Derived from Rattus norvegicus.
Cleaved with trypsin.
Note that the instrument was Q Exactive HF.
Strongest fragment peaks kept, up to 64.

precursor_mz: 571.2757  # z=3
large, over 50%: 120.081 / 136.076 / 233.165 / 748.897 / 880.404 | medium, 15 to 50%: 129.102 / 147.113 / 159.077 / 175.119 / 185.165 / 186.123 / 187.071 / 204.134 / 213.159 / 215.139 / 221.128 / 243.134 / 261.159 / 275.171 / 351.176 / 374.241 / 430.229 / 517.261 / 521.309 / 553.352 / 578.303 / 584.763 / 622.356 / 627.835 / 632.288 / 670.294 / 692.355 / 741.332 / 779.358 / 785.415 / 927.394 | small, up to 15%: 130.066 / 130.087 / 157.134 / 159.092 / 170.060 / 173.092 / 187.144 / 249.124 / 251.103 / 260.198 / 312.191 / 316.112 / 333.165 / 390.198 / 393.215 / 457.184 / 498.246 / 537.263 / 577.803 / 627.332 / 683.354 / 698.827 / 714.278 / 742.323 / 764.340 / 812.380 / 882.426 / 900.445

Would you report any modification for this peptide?
No, there is none to report.

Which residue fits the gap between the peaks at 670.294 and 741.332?
The difference is 71.038, which corresponds to alanine (A), residue mass 71.037.

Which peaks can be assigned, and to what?
y1 +K at 147.113 | y2 +G at 204.134 | y3 +A at 275.171 | y4 +V at 374.241 | y5 +F at 521.309 | y5^2 at 261.159 | y6 +T at 622.356 | y7 +Y at 785.415 | y7^2 at 393.215 | y8 +D at 900.445 | b3 +NVH at 351.176 | b4 +F at 498.246 | b6 +GD at 670.294 | b7 +A at 741.332 | b9 +AD at 927.394 | y1-H2O at 129.102 | y1-NH3 at 130.087 | b3-H2O at 333.165 | a2 at 186.123 | int. DA-CO at 159.077 | int. DA at 187.071 | int. TF-CO at 221.128 | int. TF at 249.124 | int. HFGD at 457.184 | imm F at 120.081 | imm Y at 136.076

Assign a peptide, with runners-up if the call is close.
NVHFGDAADYTFVAGK, secure

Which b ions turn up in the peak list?
b3, b4, b6, b7 and b9.

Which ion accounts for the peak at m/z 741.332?
The m/z 741.332 peak is b7, meaning the first 7 residues (NVHFGDA), charge 1+.